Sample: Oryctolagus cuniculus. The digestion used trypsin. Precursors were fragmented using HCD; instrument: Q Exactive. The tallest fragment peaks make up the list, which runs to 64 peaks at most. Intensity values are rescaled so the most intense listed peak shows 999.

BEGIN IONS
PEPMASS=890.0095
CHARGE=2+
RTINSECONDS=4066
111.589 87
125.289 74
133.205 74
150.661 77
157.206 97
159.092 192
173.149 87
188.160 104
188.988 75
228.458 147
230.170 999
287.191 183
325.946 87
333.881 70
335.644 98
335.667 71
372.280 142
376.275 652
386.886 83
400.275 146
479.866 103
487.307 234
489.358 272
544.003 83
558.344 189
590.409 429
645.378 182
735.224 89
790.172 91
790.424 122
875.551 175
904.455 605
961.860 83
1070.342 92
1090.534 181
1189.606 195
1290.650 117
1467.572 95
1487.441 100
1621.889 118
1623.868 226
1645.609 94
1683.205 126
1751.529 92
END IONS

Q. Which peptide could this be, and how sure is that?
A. (tmt)-GLSASGSDWVTIK(tmt) 99%

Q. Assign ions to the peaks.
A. 230.170 (intact tag), 376.275 (y1), 904.455 (b8), 590.409 (y3), 489.358 (y2), 487.307 (b3), 1189.606 (b10), 159.092 (immonium W), 558.344 (b4), 287.191 (b1), 645.378 (b5), 1090.534 (b9), 875.551 (y5), 400.275 (b2), 372.280 (a2), 1290.650 (b11)

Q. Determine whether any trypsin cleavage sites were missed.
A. None.